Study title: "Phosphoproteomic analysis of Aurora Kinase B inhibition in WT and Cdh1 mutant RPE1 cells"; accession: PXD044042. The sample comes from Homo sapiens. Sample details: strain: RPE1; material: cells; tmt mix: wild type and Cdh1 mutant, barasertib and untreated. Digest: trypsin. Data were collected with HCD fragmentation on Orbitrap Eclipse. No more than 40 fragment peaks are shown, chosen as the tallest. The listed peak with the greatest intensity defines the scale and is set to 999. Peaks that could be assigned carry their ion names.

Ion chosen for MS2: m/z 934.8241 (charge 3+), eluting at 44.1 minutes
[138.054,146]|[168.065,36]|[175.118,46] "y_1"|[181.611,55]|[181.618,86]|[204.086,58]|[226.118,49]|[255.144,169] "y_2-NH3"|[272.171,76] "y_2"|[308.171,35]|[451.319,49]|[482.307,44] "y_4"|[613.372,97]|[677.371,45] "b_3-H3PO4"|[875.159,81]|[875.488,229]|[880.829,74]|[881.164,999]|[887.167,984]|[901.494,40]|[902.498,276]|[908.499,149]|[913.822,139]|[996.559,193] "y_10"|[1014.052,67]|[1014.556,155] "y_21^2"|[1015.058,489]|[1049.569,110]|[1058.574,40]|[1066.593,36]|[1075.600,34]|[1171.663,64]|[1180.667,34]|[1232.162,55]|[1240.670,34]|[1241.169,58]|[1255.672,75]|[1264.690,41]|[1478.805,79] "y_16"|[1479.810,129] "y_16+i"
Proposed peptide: [TMTpro]-M[Oxidation]RS[Phospho]PQPARPGSAAVPGAAFAPIPR
Confidence: 90%
PTMs: a TMTpro tag on the N-terminus, oxidation on M1 and phosphorylation on S3; Molecular formula: C114[13C]7H198N35[15N]2O35PS; Theoretical neutral mass: 2801.4485 Da; Mass error: +0.7 ppm; Explained intensity: 17%; Backbone bonds with an ion: 6 of 23; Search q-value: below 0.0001; Protein match: Isoform 2 of Synaptopodin (SYNPO, Q8N3V7-2); Residues: 802-825; Species: Homo sapiens; Neutral mass: 2801.450 Da; Order not shown by the fragments: M1-S3, P4-R8, P9-V14, P15-A20, P21-I22